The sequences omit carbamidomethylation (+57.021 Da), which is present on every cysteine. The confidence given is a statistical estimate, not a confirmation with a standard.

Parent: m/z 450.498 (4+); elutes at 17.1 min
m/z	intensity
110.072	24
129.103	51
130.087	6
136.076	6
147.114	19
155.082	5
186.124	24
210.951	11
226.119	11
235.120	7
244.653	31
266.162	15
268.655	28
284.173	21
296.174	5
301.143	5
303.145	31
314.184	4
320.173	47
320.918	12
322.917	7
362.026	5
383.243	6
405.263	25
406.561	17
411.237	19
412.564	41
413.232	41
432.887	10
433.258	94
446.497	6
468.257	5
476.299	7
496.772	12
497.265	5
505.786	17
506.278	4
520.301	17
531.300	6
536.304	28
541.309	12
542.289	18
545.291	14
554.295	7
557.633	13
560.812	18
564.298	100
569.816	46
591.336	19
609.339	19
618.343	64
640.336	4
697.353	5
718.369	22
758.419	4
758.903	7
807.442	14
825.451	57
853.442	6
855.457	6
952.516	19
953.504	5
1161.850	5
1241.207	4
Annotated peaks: imm. H = 110.072; y1-H2O = 129.103; y1-NH3 = 130.087; y1 = 147.114; int. PG = 155.082; int. GK = 186.124; int. PGA = 226.119; int. PH = 235.120; y2-H2O = 266.162; y2 = 284.173; y5++ = 296.174; int. GAGK = 314.184; y3 = 383.243; int. PGAGK = 411.237; y12+++ = 412.564; y7++ = 413.232; y9-NH3++ = 497.265; y9++ = 505.786; y4 = 520.301; a4 = 536.304; y10++ = 541.309; int. PHAHV = 542.289; b4 = 564.298; y11++ = 569.816; y5 = 591.336; y12++ = 618.343; b12++ = 640.336; b6 = 718.369; y7 = 825.451
Peptide call: FRIM[Oxidation]PGAGKPHAHVHK
Conf.: 99%
Next best: none close
PTMs: oxidation on M4
Monoisotopic mass: 1797.9573 Da
Intensity explained: 58%
Organism: Homo sapiens
Measured neutral mass: 1797.963 Da
Stretches of unproven order: F1-M4, G8-K9, P10-H11

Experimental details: The biological source of the sample is Homo sapiens. Fragmentation was done with HCD.